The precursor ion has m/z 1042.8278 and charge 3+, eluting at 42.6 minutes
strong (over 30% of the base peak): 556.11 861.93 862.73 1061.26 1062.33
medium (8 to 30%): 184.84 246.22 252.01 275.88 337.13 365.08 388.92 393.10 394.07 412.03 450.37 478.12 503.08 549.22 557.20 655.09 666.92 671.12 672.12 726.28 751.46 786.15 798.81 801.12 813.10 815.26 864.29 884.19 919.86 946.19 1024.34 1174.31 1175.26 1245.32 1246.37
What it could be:
#1 C[+57.0215]DINPAQDFIETPPGILALDC[+57.0215]MVYFAR (prob. 0.99)
PTMs: carbamidomethylation on C1 and carbamidomethylation on C21 | Molecular formula: C139H212N34O42S3 | Precursor mass error: -1.4 ppm | Intensity explained: 53% | Bond coverage: 12 of 26 | From protein: RE62284p (Ced-12, Q8MS15) | Taxon: Drosophila melanogaster | Residues whose order the peaks leave open: C1-D2, P5-A6, Q7-T12, P14-L17, A18-D20, F25-R27
Peaks accounted for: 252.01 (b4++) | 275.88 (b2) | 388.92 (b3) | 393.10 (y3) | 503.08 (b4) | 556.11 (y4) | 557.20 (y4 isotope) | 655.09 (y5) | 671.12 (b6) | 751.46 (b13++) | 786.15 (y6) | 813.10 (y14++) | 861.93 (y15++) | 946.19 (y7) | 1024.34 (b19-H2O++ or y18-H2O++) | 1061.26 (y8 or b9) | 1174.31 (y9 or b10) | 1245.32 (y10)

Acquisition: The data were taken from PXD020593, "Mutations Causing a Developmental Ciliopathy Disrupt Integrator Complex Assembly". The study's record names Drosophila melanogaster and Homo sapiens. Sample conditions: strain: S2. The digesting enzyme was trypsin. Acquired on Orbitrap Fusion. Expect fragment mass errors of up to 0.5 m/z.